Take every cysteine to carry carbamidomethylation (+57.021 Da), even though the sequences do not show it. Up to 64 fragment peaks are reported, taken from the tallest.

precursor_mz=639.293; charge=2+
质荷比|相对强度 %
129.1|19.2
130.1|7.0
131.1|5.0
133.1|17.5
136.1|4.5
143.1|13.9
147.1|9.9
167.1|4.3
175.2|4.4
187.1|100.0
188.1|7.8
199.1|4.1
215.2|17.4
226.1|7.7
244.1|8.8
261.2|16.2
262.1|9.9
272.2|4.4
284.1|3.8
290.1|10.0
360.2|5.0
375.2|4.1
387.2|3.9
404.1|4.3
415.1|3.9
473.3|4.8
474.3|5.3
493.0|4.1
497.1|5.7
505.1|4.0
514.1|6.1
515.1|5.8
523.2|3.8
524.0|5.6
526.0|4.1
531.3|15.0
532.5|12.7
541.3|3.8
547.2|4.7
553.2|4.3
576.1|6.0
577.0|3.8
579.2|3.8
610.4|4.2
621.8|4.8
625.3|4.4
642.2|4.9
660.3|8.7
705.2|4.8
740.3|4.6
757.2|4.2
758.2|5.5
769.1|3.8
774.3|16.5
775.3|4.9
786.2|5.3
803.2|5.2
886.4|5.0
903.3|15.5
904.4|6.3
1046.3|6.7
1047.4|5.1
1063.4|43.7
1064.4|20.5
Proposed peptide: TLCENEGNVNK
Reliability: secure, 99%
Other candidates: none found
Modifications: only the fixed ones
Elemental formula: C50H84N16O21S
Theoretical neutral mass: 1276.5718 Da
Neutral mass: 1276.571 Da
Assignments: {"129.1": "y1-H2O", "147.1": "y1", "187.1": "a2", "215.2": "b2", "244.1": "y2-NH3", "261.2": "y2", "360.2": "y3", "375.2": "b3", "474.3": "y4", "531.3": "y5", "660.3": "y6", "774.3": "y7", "775.3": "y7 13C", "786.2": "b7-H2O", "886.4": "y8-NH3", "903.3": "y8", "904.4": "y8 13C", "1046.3": "y9-NH3", "1047.4": "y9-NH3 13C", "1063.4": "y9", "1064.4": "y9 13C"}

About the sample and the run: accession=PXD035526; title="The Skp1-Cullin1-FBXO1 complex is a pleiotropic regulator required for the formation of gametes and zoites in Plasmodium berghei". In terms of species, the sample is from Plasmodium berghei anka. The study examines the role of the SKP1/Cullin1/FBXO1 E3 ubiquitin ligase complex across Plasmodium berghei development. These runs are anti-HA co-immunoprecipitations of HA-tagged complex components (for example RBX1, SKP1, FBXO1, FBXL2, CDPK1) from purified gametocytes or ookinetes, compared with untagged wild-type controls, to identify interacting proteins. Sample details: strain: ANKA; extract: anti-HA co-immunoprecipitation. MS2 resolution: low (0.5 m/z tolerance).